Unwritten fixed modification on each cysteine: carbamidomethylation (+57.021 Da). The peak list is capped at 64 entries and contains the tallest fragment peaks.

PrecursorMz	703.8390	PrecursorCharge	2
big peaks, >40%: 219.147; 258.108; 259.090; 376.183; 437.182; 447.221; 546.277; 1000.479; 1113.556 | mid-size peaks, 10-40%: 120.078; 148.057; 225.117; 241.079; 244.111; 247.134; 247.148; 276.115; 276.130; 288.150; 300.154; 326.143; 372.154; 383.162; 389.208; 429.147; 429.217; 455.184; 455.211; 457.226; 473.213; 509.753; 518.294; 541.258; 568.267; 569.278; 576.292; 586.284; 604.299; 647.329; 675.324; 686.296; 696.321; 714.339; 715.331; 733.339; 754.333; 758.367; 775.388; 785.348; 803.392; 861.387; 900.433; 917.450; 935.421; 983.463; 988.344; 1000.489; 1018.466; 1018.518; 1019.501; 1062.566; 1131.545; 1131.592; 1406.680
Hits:
1. FVEAVEQNTLQE (prob. 99%)
Modified residues: none | Chemical formula: C61H95N15O23 | Share of listed intensity explained: 54% | Cleavages seen: 10 of 11 | Neutral mass: 1405.663 Da | Order taken from the database: F1-V2
Annotated peaks: 258.108 = y2-H2O, 447.221 = b4, 259.090 = y2-NH3, 1000.479 = b9-H2O, 219.147 = a2, 376.183 = b3, 1113.556 = b10-H2O, 861.387 = y7, 247.148 = b2, 1406.680 = prec, 917.450 = b8, 1018.466 = b9, 276.115 = y2, 429.217 = b4-H2O, 715.331 = y6-NH3, 803.392 = b7, 473.213 = y4-NH3, 675.324 = b6, 604.299 = y5, 714.339 = y6-H2O, 389.208 = y3, 120.078 = F immonium, 1131.545 = b10, 586.284 = y5-H2O, 300.154 = int(VEA), 148.057 = y1

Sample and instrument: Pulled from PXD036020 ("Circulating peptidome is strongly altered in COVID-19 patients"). Taxon: Homo sapiens. Sample conditions: material: citrate plasma; extract: peptides (anion exchange enrichment, C18 SPE); clinical group: SARS-CoV-2 negative control. Enzyme field: none; sample not digested. The peptides were measured on Q Exactive Plus.